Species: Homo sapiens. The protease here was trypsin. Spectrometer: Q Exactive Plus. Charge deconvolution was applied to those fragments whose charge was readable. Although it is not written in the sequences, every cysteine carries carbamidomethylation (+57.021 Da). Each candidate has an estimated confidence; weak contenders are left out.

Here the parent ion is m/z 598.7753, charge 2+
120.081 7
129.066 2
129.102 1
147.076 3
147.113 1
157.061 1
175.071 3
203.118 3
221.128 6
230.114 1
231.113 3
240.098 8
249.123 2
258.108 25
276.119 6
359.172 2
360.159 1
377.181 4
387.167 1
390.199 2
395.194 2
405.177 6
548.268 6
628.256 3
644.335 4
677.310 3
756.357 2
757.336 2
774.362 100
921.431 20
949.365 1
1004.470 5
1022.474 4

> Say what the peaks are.
147.113 is y1, 390.199 is y3, 548.268 is y5, 677.310 is y6, 774.362 is y7, 921.431 is y8, 1022.474 is y9, 175.071 is b2, 276.119 is b3, 129.102 is y1-18, 756.357 is y7-18, 757.336 is y7-17, 1004.470 is y9-18, 157.061 is b2-18, 258.108 is b3-18, 405.177 is b4-18, 147.076 is a2, 221.128 is TF-28 internal, 231.113 is TF-18 internal, 249.123 is TF internal, 628.256 is PESANE internal, 120.081 is imm(F)

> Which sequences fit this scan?
SSTFPESANEK (prob. 0.99)

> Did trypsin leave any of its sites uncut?
It has none.

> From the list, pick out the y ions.
y1, y3, y5, y6, y7, y8 and y9.

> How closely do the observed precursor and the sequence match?
Theoretical m/z 598.7751; mass error +0.3 ppm.